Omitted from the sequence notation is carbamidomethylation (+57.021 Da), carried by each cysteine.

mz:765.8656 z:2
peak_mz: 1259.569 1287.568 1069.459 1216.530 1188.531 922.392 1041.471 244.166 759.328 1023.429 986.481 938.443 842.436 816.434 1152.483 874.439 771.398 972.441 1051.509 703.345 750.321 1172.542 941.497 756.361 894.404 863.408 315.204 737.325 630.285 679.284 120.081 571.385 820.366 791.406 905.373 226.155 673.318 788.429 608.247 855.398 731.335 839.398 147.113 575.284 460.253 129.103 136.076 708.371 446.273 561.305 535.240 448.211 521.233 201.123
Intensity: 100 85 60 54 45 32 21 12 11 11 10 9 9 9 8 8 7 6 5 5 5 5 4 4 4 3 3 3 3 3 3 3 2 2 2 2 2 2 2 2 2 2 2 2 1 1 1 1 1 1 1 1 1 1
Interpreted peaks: 147.11 (y(1) +K), 244.17 (y(2) +P), 315.20 (y(3) +A), 630.29 (b(5)), 759.33 (b(6) +E), 922.39 (b(7) +Y), 1069.46 (b(8) +F), 535.24 (b(8) 2+), 1216.53 (b(9) +F), 1287.57 (b(10) +A), 129.10 (y(1)-H2O), 226.16 (y(2)-H2O), 905.37 (b(7)-NH3), 731.34 (a(6)), 1041.47 (a(8)), 1188.53 (a(9)), 1259.57 (a(10)), 120.08 (Imm-F), 136.08 (Imm-Y)
Peptide: SQREEEYFFAPK
Estimated confidence: 0.99
Calculated monoisotopic mass: 1529.7151 Da
Mass error: +1.0 ppm
Share of listed intensity explained: 75%
Backbone bonds with an ion: 7 of 11
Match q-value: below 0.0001
Source protein: Brf1p family coiled coil protein (BN1205_023200, B9PGI8)
Residues: 354-365
Taxon: Toxoplasma gondii
Precursor neutral mass: 1529.717 Da

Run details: Species in the dataset: Homo sapiens and Toxoplasma gondii RH. Experimental condition: strain: RH AP2XII-1 mAID / AP2XI-2 mAID; material: infected human foreskin fibroblast cells; genotype: AP2XII-1 and AP2XI-2 conditional double knockdown (auxin-inducible degron); treatment: indole-3-acetic acid (AP2 depletion); time: 48 h; medium: DMEM with 10% fetal bovine serum. Proteolytic enzyme: trypsin. MS/MS acquired on Q Exactive HF.